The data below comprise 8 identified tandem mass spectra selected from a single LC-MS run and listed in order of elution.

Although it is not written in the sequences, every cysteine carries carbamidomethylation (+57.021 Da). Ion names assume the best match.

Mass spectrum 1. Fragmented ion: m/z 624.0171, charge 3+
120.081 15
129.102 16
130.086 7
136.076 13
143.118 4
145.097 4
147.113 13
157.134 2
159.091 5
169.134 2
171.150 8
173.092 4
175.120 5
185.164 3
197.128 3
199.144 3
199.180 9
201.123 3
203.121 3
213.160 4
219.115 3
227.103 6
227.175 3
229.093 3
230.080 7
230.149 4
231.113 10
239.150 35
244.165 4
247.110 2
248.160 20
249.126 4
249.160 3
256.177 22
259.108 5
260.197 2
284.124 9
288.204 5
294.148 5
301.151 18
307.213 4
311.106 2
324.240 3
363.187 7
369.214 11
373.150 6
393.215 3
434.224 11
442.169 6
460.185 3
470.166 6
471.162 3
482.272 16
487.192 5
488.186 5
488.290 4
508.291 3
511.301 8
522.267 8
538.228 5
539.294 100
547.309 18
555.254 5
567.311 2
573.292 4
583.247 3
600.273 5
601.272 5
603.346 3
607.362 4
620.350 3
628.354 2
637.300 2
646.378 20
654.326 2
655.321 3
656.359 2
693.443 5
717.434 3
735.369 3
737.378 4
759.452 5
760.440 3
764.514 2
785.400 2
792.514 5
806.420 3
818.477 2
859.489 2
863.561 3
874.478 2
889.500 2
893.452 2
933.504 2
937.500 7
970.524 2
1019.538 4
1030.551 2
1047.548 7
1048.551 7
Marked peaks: y1 147.113, y2 294.148, y3 393.215, y5 620.350, y6 806.420, y7 893.452, b2 227.175, b4^2+ 249.160, b6 693.443, b7 792.514, b8 863.561, y1-H2O 129.102, y1-NH3 130.086, y2-CH4SO 230.149, y4-H2O 488.290, a2 199.180, a7 764.514, Imm-W 159.091
Best match: LINRPVVANSWNLVM[Oxidation]K (prob. 0.90)

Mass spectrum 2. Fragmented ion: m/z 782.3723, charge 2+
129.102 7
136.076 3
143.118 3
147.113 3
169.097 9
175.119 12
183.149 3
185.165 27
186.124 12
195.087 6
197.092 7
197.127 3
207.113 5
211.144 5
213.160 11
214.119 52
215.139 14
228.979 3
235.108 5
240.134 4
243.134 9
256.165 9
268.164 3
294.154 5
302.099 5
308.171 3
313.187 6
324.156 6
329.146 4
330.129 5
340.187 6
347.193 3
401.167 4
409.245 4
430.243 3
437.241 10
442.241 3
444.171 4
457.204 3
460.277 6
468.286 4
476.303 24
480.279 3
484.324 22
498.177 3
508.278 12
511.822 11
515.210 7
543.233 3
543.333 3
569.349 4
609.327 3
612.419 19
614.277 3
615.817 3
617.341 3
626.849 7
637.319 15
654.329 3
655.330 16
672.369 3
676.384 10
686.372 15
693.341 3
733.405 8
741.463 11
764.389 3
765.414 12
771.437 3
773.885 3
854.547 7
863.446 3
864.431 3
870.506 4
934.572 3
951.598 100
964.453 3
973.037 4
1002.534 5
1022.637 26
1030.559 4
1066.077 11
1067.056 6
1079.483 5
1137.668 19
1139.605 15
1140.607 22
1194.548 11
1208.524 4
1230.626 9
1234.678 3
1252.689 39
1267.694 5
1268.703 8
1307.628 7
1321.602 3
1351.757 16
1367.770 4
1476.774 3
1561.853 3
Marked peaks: y1 147.113, y4 442.241, y8 964.453, y9 1079.483, y10 1208.524, y11 1321.602, b2 243.134, y1-H2O 129.102, a2 215.139, Imm-Y 136.076
Best match: EILEDYMDIHSAK (prob. 0.90)

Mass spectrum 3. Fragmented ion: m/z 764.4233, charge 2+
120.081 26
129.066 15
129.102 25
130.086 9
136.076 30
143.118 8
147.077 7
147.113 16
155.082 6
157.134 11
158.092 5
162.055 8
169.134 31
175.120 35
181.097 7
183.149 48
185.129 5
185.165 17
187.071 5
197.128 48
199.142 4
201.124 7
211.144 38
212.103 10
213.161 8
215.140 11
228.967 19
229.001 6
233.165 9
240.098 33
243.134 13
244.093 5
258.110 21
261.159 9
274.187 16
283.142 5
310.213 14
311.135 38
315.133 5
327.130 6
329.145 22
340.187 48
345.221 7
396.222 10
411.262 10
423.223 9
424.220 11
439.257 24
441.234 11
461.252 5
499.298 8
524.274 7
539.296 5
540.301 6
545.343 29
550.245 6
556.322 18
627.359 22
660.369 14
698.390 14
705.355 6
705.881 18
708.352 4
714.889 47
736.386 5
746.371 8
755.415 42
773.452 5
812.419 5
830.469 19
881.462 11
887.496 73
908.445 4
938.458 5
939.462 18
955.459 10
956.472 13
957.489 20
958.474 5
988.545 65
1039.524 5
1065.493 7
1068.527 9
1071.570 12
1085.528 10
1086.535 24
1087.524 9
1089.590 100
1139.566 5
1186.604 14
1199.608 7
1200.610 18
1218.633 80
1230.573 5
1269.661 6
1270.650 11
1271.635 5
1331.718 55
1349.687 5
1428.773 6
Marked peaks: y1 175.120, y2 274.187, y3 345.221, y5 545.343, y6 660.369, y7 773.452, y8 830.469, y9 887.496, y10 988.545, y11 1089.590, y12 1218.633, y13 1331.718, y14 1428.773, y14^2+ 714.889, b2 197.128, b3 310.213, b4 439.257, b5 540.301, y1-NH3 158.092, y11-H2O 1071.570, y14-H2O^2+ 705.881, a2 169.134, a4 411.262, p-H2O^2+ 755.415, internal-PL-CO 183.149, internal-TV 201.124, internal-PL 211.144, internal-LE-CO 215.140, internal-LE 243.134, internal-PLE 340.187, internal-PLET 441.234
Best match: VPLETTGGLDTVAVR (prob. 0.99)

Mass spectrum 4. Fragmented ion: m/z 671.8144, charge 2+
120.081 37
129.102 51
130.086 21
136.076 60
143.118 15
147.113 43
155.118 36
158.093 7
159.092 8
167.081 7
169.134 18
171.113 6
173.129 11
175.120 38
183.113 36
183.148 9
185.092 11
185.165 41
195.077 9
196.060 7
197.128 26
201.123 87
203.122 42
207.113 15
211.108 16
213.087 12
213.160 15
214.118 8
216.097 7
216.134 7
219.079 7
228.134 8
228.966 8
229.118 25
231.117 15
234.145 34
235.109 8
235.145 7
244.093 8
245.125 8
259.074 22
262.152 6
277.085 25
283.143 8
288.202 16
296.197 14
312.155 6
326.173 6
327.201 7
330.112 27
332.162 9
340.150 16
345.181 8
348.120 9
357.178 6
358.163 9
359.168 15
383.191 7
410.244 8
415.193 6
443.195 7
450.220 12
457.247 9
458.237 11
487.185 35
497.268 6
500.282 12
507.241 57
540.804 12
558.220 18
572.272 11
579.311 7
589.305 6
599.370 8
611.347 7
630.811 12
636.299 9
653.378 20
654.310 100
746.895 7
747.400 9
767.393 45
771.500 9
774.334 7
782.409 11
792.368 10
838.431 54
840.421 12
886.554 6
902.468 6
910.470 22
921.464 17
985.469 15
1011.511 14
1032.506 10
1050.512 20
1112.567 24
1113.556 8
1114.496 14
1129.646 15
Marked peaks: y1 147.113, y2 234.145, y4 450.220, y5 507.241, y6 654.310, y7 767.393, y8 838.431, y9 985.469, b2 229.118, b3 358.163, y1-H2O 129.102, y1-NH3 130.086, y2-H2O 216.134, y3-H2O 345.181, y6-H2O 636.299, y9-CH4SO 921.464, y10-CH4SO 1050.512, b2-H2O 211.108, b3-H2O 340.150, b4-H2O 487.185, b5-H2O 558.220, a2 201.123, internal-EM[Oxidation]A-H2O 330.112, internal-M[Oxidation]AL 332.162, internal-EM[Oxidation]A 348.120, Imm-F 120.081
Best match: EVEM[Oxidation]ALFGSESK (prob. 0.99)

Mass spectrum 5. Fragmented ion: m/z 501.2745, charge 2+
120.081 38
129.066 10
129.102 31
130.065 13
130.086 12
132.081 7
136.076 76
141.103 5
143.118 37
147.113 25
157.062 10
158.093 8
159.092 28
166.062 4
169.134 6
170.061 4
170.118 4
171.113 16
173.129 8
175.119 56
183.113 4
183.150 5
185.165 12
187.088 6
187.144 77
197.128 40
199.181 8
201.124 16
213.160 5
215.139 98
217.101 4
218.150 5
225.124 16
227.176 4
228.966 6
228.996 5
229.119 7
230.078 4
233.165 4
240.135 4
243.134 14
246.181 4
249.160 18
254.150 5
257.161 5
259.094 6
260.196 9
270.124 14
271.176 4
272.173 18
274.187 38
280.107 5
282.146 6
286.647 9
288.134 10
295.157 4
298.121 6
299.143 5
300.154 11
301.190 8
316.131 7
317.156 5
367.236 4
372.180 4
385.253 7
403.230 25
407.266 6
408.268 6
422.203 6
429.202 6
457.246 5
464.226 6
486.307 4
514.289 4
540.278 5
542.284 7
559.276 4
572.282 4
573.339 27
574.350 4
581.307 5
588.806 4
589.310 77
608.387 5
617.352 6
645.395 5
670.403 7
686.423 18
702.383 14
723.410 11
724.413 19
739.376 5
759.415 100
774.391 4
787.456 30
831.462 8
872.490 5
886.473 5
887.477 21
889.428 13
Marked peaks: y1 175.119, y2 274.187, y3 403.230, y4 589.310, y4^2+ 295.157, y6 759.415, b2 243.134, b3 300.154, y1-NH3 158.093, y2-NH3 257.161, y4-NH3 572.282, y4-NH3^2+ 286.647, b2-H2O 225.124, b3-H2O 282.146, b5-H2O 581.307, a2 215.139, Imm-W 159.092
Best match: EIGLWEVR (prob. 0.99)

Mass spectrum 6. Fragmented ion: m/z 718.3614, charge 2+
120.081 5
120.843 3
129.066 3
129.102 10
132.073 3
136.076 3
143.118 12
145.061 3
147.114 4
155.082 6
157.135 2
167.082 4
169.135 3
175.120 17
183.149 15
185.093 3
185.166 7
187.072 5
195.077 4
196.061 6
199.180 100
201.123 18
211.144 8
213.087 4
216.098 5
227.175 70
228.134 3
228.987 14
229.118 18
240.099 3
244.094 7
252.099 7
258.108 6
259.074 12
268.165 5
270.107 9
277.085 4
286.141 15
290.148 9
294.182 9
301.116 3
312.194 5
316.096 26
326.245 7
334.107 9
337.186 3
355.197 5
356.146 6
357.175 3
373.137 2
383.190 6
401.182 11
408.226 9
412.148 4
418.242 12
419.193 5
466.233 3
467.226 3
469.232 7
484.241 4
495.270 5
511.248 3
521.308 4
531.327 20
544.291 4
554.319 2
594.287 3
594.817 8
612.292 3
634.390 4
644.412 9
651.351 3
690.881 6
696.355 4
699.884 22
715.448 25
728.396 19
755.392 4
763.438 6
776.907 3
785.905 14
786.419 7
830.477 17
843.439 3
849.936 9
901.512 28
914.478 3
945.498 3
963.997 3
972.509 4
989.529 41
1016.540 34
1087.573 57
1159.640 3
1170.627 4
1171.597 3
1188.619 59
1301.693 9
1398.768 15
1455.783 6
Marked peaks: y1 147.114, y2 294.182, y3 408.226, y4 521.308, y5 634.390, y6 763.438, y8 989.529, y8^2+ 495.270, y10 1159.640, b2 277.085, b3 334.107, y1-H2O 129.102, y8-NH3 972.509, b2-CH4SO 213.087, b2-H2O 259.074, b3-CH4SO 270.107, b3-H2O 316.096, Imm-F 120.081
Best match: EM[Oxidation]GIPEELLNFK (prob. 0.90)

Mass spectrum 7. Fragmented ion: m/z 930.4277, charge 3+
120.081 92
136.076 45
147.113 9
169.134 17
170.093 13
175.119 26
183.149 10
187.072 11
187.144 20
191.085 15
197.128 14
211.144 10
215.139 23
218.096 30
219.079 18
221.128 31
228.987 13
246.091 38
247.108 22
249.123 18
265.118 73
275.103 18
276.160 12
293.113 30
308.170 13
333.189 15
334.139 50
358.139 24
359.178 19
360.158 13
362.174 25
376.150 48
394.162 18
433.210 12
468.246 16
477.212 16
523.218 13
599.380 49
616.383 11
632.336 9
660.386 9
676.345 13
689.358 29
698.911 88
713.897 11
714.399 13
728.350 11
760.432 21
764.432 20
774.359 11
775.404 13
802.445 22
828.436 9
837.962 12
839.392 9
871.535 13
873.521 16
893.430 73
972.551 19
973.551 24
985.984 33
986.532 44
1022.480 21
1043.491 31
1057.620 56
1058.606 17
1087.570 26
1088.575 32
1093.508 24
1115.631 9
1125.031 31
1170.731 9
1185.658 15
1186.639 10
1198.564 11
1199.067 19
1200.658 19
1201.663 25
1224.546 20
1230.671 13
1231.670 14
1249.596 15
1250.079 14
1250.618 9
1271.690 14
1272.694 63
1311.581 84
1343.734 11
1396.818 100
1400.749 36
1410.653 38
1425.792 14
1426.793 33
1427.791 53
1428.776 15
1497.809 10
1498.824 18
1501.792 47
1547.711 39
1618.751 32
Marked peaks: y1 175.119, y7 893.430, y8 1022.480, y9 1093.508, y10 1224.546, y11 1311.581, y12 1410.653, y13 1547.711, y13^2+ 774.359, y14 1618.751, y18^2+ 985.984, y19^2+ 1043.491, y20^2+ 1125.031, y21^2+ 1198.564, b2 293.113, b3 394.162, b2-H2O 275.103, b3-H2O 376.150, b4-H2O 523.218, a2 265.118, internal-VAH 308.170, Imm-F 120.081, Imm-Y 136.076, y21^2+ iso1 1199.067
Best match: EYTFYDGPVVAHVSMAEPFCNSLR (prob. 0.99)
Likely also present: ITTGSQALDGLLGGGIETR, charge 2, m/z 930.00; its peaks: b2 215.139, y6 632.336, y7 689.358, y8 802.445, y10 972.551, y11 1087.570, y12 1200.658, y13 1271.690

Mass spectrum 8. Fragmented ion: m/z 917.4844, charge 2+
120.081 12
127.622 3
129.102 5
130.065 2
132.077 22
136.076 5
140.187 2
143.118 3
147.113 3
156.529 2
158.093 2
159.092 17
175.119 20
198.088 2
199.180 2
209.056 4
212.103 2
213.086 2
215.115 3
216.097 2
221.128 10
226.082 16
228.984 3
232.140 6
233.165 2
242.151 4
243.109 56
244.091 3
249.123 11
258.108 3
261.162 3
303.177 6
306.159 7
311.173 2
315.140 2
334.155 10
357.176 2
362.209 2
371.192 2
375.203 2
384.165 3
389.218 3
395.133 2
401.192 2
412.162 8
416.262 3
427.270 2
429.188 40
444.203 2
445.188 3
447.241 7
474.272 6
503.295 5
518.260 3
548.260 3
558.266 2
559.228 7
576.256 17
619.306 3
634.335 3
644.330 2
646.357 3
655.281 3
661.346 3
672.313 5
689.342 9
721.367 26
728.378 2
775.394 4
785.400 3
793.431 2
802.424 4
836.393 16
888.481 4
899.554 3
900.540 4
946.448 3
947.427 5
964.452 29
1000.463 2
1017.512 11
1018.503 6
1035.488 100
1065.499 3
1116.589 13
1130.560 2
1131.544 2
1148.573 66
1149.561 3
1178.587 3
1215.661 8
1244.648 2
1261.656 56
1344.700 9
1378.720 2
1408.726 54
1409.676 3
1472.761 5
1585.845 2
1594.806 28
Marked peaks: y1 175.119, y3 389.218, y4 518.260, y5 646.357, y6 775.394, y7 888.481, y8 1017.512, y9 1116.589, y10 1215.661, y11 1344.700, y12 1472.761, y13 1585.845, y13^2+ 793.431, b2 249.123, b3 362.209, b5 619.306, y1-NH3 158.093, y12-NH3^2+ 728.378, a2 221.128, Imm-F 120.081
Best match: TFLQEVVELEKEVDR (prob. 0.90)

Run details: Sample details: organism: Metallosphaera javensis; material: whole cells; treatment: none (host monoculture). enzyme=trypsin. Instrument: Orbitrap Exploris 480, HCD.